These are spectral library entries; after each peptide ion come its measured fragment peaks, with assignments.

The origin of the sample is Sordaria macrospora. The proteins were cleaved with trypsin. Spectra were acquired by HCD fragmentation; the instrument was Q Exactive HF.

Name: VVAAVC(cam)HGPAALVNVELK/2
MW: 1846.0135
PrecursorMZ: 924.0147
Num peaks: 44
129.102 23 y1-H2O
130.086 17 y1-NH3
136.075 11
138.999 9
147.113 62 y1
152.763 10
171.150 43 a2
199.144 37 b2
214.119 23 internal VN
240.888 10
242.150 23 internal VAA
260.198 70 y2
270.180 94 b3
305.090 34
313.224 21 a4
341.219 100 b4
343.163 19 internal NVE
371.230 21 y3-H2O
375.173 8
389.242 20 y3
440.287 18 b5
490.675 12
602.349 23 y5
665.392 11
679.944 10
709.382 12 a7
737.374 12 b7
794.400 23 b8
806.393 11
835.400 9
867.640 10
1033.521 36 b11
1053.627 54 y10
1110.649 83 y11
1142.449 11
1146.605 53 b12
1245.674 56 b13
1247.703 41 y12
1359.707 18 b14
1407.732 21 y13
1458.789 18 b15
1507.829 14
1587.809 21 b16
1847.255 10
Match confidence: confident

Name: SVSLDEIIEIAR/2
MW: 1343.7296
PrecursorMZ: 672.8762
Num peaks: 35
105.150 2
114.092 5
120.081 3
128.742 3
131.422 3
136.076 3
159.113 100 a2
159.129 3
173.129 31 internal SL-CO
175.120 15 y1
187.108 38 b2
201.124 13 internal SL
227.176 3 internal II
243.133 3 internal EI
244.166 3
245.077 5 internal DE
246.158 9 y2
256.129 19 b3-H2O
270.145 5
274.138 17 b3
305.106 6
316.151 6 internal SLD
332.723 3
358.161 3 internal LDE
359.241 12 y3
445.195 6 internal SLDE
488.286 18 y4
601.368 43 y5
714.453 27 y6
825.493 4 y7-H2O
843.499 26 y7
958.520 57 y8
1071.597 14 y9
1072.616 4
1158.641 53 y10
Match confidence: confident